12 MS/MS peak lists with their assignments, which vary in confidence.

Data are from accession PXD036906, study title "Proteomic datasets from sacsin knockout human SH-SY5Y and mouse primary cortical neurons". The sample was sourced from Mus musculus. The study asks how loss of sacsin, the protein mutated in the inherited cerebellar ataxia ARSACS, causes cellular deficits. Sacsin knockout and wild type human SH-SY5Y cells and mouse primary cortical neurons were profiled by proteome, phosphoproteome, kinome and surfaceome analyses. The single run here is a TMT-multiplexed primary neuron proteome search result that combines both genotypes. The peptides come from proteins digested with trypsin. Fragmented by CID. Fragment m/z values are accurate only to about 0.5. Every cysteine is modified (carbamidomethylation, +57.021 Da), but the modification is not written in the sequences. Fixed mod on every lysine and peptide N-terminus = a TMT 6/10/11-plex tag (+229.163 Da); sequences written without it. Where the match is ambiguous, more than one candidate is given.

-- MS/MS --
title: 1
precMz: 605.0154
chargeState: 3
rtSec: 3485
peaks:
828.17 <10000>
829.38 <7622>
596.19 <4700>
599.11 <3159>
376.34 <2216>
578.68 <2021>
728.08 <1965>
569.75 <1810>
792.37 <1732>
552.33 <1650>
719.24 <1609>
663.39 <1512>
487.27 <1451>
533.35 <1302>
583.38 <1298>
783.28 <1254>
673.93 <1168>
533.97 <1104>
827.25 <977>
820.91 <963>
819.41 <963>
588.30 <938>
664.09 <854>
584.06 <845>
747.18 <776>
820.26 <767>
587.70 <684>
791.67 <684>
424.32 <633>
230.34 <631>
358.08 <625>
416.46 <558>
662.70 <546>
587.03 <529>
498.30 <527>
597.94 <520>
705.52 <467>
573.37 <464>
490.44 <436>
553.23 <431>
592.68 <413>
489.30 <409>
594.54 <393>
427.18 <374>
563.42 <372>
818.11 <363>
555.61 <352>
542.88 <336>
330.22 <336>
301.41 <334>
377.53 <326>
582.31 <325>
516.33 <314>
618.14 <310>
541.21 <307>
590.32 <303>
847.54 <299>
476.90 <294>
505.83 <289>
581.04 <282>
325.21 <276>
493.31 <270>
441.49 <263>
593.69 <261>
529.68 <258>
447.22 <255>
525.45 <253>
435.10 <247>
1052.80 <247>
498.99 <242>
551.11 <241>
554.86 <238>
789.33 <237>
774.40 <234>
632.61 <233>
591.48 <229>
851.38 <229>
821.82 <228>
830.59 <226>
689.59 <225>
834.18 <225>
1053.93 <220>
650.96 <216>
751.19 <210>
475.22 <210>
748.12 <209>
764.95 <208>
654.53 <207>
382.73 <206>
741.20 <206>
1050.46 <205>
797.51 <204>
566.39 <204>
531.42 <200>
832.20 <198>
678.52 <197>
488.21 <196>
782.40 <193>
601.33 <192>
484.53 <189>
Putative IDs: {"QEMEAFNKK picked at isotope +1": "confident"}
Mods: only the fixed ones
Taxon: Mus musculus
Interpreted peaks:
599.11,precursor-H2O+++
376.34,y_1
728.08,y_8++
663.39,y_7++
487.27,b_2
533.35,y_5++
330.22,a_1
377.53,y_1 iso1
590.32,a_3
847.54,y_3
488.21,b_2 iso1

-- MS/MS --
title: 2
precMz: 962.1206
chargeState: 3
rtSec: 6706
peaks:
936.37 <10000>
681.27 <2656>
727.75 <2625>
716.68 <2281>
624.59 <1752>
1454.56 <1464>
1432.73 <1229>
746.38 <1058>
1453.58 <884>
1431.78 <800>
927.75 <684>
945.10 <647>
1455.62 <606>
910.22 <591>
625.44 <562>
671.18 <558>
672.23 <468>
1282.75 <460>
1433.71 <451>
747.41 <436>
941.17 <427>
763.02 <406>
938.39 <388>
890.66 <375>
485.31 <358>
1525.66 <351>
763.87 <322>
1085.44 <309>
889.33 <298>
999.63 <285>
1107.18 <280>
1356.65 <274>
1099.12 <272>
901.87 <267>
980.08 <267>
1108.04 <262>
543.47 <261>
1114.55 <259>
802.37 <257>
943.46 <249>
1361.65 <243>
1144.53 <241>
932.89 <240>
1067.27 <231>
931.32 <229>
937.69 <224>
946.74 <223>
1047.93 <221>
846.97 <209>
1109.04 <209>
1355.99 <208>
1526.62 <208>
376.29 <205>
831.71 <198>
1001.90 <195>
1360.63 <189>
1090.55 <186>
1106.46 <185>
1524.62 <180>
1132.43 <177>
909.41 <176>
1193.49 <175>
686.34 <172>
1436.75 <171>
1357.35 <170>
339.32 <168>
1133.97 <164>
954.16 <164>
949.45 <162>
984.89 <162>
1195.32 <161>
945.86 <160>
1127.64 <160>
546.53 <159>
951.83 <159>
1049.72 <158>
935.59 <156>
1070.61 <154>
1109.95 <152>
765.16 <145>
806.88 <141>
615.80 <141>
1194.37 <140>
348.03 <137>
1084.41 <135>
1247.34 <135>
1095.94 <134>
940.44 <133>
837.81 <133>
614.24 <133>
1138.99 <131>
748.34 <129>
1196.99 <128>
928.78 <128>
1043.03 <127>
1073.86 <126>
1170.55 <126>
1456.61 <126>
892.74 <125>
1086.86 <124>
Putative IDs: {"TASDAAPLQYLAPYSGCSMGEYFR": "confident"}
Mods: only the fixed ones
Taxon: Mus musculus
Interpreted peaks:
727.75,y_12++
716.68,b_12++
624.59,b_10++
746.38,b_6
1453.58,y_12
1431.78,b_12
671.18,y_5
747.41,b_6 iso1
763.02,y_13++
485.31,y_3
889.33,y_7
1356.65,y_11
802.37,y_6

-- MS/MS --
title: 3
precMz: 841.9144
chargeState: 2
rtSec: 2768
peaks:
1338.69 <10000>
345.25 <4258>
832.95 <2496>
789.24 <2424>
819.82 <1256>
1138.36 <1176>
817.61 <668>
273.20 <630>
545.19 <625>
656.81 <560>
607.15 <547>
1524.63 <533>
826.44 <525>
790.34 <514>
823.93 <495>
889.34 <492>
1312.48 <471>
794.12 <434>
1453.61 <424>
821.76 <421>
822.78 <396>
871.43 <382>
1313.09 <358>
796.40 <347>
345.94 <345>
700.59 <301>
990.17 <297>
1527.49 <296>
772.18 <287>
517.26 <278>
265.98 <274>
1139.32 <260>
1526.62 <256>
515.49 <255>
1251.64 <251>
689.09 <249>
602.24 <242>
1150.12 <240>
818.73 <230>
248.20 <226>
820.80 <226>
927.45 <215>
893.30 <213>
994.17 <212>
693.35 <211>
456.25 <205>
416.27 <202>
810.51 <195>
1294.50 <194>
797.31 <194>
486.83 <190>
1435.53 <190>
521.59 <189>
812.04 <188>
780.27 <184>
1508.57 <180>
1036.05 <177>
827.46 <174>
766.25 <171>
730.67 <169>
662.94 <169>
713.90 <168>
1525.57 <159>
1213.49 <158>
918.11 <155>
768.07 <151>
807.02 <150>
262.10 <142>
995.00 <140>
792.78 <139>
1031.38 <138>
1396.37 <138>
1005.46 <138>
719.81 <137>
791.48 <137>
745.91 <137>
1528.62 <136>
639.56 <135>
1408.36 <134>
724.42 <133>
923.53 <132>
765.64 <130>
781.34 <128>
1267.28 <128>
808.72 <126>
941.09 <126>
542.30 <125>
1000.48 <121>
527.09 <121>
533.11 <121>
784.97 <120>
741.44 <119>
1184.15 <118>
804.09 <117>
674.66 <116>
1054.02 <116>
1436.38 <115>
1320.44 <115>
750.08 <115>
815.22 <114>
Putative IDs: {"N(deam)AEGSTVTCTGSIR": "confident"}
Mods: deamidation on N1
Taxon: Mus musculus
Interpreted peaks:
1338.69,y_13
345.25,b_1
832.95,precursor-H2O++
1138.36,y_11
545.19,b_3
889.34,b_7
871.43,b_7-H2O
772.18,b_6-H2O
517.26,a_3
1139.32,y_11 iso1
1251.64,b_10
689.09,b_5
602.24,b_4
893.30,y_8
693.35,y_6
416.27,b_2

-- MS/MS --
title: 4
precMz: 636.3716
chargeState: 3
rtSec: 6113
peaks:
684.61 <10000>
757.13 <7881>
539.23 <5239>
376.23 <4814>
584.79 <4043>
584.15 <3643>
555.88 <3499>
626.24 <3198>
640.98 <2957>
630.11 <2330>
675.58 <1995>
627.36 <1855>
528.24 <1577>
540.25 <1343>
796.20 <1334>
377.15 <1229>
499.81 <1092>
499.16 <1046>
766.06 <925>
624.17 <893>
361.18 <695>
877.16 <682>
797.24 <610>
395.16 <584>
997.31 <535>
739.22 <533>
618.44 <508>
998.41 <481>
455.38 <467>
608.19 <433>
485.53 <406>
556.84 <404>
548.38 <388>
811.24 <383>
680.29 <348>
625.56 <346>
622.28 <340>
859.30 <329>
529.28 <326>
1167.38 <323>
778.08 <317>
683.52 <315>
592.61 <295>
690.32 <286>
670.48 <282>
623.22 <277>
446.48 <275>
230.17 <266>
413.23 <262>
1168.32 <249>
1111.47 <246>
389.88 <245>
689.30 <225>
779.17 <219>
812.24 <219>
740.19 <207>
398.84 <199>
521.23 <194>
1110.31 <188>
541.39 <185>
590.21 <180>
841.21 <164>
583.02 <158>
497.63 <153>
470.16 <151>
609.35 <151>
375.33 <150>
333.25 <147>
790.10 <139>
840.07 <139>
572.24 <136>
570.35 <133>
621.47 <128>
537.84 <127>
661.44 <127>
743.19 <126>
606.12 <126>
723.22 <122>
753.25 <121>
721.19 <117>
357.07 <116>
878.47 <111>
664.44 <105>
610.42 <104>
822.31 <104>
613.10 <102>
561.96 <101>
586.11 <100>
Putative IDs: {"QGIPWWLGLSYK picked at isotope +1": "likely", "QGLPWWLGISYK picked at isotope +1": "unlikely"}
I/L variants: identical fragment masses.
Interpreted peaks (top candidate):
684.61,b_10++
757.13,b_11-H2O++
539.23,y_2
376.23,y_1
584.79,b_8++
555.88,b_7++
626.24,y_3
640.98,b_9++
630.11,precursor-H2O+++
675.58,b_10-H2O++
528.24,b_3
540.25,y_2 iso1
796.20,y_5
377.15,y_1 iso1
499.16,b_6++
766.06,b_11++ or y_11-H2O++
797.24,y_5 iso1
997.31,b_6
739.22,y_4
455.38,y_6++
548.38,y_7++
811.24,b_5
529.28,b_3 iso1
812.24,b_5 iso1
740.19,y_4 iso1

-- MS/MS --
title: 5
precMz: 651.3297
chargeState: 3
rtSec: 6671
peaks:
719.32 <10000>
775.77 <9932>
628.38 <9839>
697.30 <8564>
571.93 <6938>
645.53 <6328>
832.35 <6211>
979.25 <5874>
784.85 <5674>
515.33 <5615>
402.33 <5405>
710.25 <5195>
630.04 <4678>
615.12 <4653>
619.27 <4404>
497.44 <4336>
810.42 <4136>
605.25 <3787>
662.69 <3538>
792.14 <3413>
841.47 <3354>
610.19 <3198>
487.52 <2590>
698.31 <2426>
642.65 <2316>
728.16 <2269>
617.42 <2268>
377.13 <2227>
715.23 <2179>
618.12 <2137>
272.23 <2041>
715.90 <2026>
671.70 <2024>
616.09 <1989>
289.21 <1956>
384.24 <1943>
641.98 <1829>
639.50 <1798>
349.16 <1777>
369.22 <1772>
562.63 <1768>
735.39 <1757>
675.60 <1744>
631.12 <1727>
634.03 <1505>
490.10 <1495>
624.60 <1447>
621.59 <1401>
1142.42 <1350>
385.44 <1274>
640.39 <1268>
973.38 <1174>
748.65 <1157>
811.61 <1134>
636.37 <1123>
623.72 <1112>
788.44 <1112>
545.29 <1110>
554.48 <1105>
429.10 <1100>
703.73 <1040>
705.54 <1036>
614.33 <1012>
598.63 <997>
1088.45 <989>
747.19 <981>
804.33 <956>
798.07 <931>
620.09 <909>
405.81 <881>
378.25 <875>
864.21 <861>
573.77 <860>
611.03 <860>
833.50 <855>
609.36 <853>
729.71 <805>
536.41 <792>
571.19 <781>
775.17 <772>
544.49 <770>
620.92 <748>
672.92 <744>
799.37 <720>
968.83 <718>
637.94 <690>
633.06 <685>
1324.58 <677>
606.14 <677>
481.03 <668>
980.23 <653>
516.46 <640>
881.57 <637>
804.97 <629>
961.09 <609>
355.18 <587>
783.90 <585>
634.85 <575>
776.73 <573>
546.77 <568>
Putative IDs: {"M(ox)PCTEDYLS(-h2o)LILNR": "likely"}
Interpreted peaks:
719.32,b_10++
775.77,b_11++
628.38,y_5
697.30,y_6
571.93,b_7++
645.53,precursor-H2O+++
832.35,b_12++
979.25,b_6
515.33,y_4
402.33,y_3
710.25,b_10-H2O++
619.27,b_8-H2O++
810.42,y_7
662.69,b_9++
487.52,y_8++
698.31,y_6 iso1
377.13,b_1
289.21,y_2
384.24,y_3-H2O
349.16,a_1 or y_6++
735.39,b_4
634.03,b_3
1142.42,b_7
973.38,y_8
811.61,y_7 iso1
788.44,y_13++
545.29,y_9++
1088.45,y_9
405.81,y_7++
864.21,b_5
609.36,y_10++
1324.58,b_9
980.23,b_6 iso1
516.46,y_4 iso1
634.85,b_3 iso1

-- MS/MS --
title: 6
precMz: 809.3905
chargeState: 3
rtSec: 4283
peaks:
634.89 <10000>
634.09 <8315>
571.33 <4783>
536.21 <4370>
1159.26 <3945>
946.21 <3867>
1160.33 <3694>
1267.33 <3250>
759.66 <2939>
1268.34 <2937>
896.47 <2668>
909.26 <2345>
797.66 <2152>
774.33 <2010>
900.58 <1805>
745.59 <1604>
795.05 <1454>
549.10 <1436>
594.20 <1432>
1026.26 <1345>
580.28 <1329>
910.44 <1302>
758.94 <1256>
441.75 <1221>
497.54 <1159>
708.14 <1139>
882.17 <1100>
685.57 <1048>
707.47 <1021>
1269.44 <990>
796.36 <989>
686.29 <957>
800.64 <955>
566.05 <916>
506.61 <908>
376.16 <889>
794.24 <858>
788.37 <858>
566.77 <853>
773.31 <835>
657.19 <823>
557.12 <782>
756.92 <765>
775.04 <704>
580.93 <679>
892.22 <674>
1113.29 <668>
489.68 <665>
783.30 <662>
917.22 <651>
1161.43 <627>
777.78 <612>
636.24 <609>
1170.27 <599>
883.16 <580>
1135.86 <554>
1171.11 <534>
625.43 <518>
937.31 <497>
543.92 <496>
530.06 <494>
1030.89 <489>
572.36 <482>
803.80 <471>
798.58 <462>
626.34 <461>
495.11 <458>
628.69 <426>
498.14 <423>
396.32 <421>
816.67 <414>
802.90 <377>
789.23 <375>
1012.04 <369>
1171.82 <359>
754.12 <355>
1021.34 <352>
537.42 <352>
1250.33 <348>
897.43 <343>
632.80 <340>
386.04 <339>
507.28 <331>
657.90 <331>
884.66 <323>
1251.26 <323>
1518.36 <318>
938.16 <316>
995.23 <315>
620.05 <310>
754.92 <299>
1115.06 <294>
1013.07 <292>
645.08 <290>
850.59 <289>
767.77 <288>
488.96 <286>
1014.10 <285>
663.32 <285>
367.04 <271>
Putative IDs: none found

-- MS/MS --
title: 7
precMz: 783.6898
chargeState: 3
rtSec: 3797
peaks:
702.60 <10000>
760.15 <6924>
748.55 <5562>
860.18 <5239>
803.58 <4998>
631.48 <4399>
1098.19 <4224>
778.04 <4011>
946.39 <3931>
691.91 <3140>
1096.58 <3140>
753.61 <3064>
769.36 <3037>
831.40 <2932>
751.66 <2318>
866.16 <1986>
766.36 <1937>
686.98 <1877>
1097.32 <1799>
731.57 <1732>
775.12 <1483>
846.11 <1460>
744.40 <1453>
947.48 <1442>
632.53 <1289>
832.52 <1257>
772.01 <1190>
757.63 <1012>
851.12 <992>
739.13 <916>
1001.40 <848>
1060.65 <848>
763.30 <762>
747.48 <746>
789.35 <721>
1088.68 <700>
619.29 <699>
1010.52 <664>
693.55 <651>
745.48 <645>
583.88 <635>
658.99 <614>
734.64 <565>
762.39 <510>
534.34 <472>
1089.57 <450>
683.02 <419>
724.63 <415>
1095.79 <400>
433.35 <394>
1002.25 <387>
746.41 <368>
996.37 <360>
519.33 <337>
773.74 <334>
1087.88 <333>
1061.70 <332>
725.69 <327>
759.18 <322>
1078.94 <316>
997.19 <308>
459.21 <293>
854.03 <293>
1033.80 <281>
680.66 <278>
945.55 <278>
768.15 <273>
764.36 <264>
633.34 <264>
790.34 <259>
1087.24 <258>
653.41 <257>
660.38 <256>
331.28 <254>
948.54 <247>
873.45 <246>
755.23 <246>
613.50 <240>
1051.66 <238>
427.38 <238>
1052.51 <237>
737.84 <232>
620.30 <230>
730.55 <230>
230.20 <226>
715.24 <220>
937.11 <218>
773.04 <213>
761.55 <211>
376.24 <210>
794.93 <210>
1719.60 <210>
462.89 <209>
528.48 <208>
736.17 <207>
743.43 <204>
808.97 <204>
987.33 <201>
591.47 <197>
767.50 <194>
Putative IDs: unknown

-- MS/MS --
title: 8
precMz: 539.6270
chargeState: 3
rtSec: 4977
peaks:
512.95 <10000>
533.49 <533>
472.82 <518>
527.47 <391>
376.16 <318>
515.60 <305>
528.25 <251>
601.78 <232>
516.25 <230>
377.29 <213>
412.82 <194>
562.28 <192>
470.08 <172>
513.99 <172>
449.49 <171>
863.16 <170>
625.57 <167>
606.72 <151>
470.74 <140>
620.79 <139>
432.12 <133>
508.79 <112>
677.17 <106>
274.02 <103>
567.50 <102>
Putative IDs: {"LHSWADDWK picked at isotope +1": "probable"}
Mods: only the fixed ones
Taxon: Mus musculus
Interpreted peaks:
533.49,precursor-H2O+++
527.47,b_7++
376.16,y_1
516.25,y_6-H2O++

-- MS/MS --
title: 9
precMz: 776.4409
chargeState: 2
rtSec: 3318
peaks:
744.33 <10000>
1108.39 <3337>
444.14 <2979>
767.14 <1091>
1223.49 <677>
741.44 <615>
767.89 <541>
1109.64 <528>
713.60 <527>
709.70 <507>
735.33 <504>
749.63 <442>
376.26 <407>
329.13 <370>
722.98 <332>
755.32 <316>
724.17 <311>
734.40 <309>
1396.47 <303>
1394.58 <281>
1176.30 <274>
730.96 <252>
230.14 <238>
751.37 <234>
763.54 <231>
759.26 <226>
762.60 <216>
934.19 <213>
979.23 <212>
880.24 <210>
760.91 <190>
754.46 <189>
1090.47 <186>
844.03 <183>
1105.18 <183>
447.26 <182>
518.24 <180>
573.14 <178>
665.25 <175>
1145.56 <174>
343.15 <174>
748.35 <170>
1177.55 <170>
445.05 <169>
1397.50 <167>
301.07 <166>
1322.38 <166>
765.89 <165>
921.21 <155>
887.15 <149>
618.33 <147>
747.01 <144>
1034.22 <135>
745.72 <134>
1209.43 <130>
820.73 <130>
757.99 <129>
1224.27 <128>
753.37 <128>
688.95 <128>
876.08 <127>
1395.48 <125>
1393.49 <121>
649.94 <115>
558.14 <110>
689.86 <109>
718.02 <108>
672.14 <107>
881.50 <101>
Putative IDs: {"VN(deam)EVSQFAAK": "confident"}
Mods: deamidation on N2
Taxon: Mus musculus
Interpreted peaks:
1108.39,y_8
444.14,b_2
767.14,precursor-H2O++
1223.49,y_9
741.44,b_5-H2O
376.26,y_1
329.13,b_1
1176.30,b_9
759.26,b_5
880.24,y_6
445.05,b_2 iso1

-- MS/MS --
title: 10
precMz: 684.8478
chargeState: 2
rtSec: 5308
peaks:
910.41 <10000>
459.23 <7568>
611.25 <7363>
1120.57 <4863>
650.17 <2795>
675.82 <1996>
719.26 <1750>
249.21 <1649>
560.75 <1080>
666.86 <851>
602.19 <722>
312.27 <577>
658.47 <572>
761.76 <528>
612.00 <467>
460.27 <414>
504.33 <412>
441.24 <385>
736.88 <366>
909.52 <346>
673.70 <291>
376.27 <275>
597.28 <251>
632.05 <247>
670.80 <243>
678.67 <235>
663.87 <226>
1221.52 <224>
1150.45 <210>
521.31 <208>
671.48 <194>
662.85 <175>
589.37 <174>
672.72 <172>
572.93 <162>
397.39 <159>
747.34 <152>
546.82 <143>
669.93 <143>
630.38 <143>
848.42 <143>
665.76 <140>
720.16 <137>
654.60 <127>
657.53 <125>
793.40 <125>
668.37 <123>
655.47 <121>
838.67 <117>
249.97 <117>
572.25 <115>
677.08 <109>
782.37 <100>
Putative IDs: {"QYEPYPITE": "confident"}
Mods: only the fixed ones
Taxon: Mus musculus
Interpreted peaks:
910.41,b_5
459.23,y_4
1120.57,b_7
650.17,b_3
675.82,precursor-H2O++
719.26,y_6
249.21,y_2
460.27,y_4 iso1
504.33,b_2-NH3
441.24,y_4-H2O
1221.52,b_8
521.31,b_2
747.34,b_4
720.16,y_6 iso1

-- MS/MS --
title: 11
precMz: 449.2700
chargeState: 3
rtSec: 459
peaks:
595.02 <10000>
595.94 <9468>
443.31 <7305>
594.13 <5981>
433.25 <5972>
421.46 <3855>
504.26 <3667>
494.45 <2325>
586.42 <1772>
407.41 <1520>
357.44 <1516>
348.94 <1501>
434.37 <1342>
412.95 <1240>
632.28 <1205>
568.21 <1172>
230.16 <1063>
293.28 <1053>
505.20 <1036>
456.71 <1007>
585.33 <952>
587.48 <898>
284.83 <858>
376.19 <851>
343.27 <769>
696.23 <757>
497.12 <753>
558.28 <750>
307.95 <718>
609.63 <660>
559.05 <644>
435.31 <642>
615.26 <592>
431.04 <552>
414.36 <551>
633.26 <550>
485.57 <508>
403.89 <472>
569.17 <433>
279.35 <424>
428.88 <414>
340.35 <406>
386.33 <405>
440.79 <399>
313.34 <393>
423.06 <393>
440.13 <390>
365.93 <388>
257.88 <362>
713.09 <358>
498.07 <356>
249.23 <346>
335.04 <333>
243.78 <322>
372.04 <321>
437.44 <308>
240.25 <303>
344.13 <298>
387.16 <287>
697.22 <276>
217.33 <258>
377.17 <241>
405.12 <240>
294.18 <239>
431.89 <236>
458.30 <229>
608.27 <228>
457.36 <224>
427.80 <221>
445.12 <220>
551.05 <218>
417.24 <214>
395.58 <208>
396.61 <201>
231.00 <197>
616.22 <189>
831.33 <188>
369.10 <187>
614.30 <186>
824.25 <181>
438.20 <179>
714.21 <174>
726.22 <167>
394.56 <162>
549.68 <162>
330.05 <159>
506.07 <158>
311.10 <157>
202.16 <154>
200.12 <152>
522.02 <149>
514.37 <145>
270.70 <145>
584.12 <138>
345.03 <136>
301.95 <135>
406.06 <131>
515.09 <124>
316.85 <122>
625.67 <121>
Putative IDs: {"RQAQ(deam)QAGK": "possible", "RQ(deam)AQQAGK": "unlikely", "RQAQQ(deam)AGK": "unlikely"}
The doubt is over which residue is modified.
Taxon: Mus musculus
Interpreted peaks (top candidate):
443.31,precursor-H2O+++
433.25,y_2
421.46,b_5++
504.26,y_3
434.37,y_2 iso1
632.28,y_4
568.21,b_3-NH3
293.28,b_3++
505.20,y_3 iso1
585.33,b_3
376.19,y_1
633.26,y_4 iso1
569.17,b_3-NH3 iso1
377.17,y_1 iso1

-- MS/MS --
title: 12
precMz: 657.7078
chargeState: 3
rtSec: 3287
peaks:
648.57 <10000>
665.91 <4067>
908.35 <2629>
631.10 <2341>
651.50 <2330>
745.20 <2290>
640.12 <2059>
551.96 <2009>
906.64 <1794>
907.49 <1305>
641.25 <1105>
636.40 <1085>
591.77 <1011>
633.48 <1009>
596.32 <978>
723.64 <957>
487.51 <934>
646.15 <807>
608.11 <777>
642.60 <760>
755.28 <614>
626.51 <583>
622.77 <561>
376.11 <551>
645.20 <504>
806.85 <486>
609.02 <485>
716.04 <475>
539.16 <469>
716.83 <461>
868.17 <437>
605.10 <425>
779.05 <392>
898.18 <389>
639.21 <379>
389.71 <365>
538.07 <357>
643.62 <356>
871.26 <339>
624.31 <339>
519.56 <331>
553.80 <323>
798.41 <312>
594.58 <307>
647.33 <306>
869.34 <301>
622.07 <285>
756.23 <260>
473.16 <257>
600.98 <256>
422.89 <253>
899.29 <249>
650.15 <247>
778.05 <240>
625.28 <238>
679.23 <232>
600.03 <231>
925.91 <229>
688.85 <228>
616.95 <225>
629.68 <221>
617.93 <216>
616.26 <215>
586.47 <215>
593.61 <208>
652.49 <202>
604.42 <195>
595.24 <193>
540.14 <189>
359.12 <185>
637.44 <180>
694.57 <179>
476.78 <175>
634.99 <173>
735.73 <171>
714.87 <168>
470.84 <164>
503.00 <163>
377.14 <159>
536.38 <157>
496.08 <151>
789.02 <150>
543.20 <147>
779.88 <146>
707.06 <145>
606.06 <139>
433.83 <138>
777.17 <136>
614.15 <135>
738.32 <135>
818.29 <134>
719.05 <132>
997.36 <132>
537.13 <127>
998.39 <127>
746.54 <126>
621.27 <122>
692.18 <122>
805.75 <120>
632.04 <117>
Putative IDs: {"EKQEEIDTYK picked at isotope +1": "confident"}
Mods: only the fixed ones
Taxon: Mus musculus
Interpreted peaks:
665.91,b_7++
651.50,precursor-H2O+++
640.12,y_3
551.96,b_5++
641.25,y_3 iso1
487.51,b_4++
755.28,y_4
376.11,y_1
539.16,y_2
756.23,y_4 iso1
540.14,y_2 iso1
377.14,y_1 iso1